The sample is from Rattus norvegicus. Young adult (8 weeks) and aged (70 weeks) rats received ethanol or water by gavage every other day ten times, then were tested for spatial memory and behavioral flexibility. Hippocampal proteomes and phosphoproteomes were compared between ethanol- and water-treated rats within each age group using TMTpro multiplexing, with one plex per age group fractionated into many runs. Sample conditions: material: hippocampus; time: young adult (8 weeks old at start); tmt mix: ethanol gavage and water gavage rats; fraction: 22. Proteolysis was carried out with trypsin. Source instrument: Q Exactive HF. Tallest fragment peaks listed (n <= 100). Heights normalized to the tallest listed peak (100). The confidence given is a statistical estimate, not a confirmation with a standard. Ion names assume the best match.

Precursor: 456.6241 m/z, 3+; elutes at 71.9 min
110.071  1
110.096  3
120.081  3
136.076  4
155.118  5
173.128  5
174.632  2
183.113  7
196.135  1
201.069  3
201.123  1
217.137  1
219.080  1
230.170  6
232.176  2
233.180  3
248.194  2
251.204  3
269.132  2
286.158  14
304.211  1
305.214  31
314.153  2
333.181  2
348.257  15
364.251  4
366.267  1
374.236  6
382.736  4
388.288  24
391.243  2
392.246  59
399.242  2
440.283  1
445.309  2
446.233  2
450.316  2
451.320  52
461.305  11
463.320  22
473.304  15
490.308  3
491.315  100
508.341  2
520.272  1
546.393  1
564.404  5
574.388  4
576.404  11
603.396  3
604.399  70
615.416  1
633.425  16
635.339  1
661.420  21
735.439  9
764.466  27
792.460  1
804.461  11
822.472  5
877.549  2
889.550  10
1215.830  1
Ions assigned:
451.320	y1 +K[TMTpro]
564.404	y2 +L
633.425	y3 +S[Dehydrated]
764.466	y4 +M
382.736	y4^2
877.549	y5 +L
392.246	b1 +[TMTpro]-S
491.315	b2 +V
604.399	b3 +L
735.439	b4 +M
804.461	b5 +S[Dehydrated]
546.393	y2-H2O
615.416	y3-H2O
473.304	b2-H2O
364.251	a1
463.320	a2
576.404	a3
155.118	int S[Dehydrated]L-CO
183.113	int S[Dehydrated]L
201.069	int MS[Dehydrated]
314.153	int LMS[Dehydrated]
305.214	whole tag
Likeliest peptide: [TMTpro]-SVLMS[Dehydrated]LK[TMTpro], 85%
Chemical formula: C50[13C]14H112N10[15N]4O15S
Bond coverage: 6 of 6
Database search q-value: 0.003
Observed mass: 1366.850 Da
Stretches of unproven order: none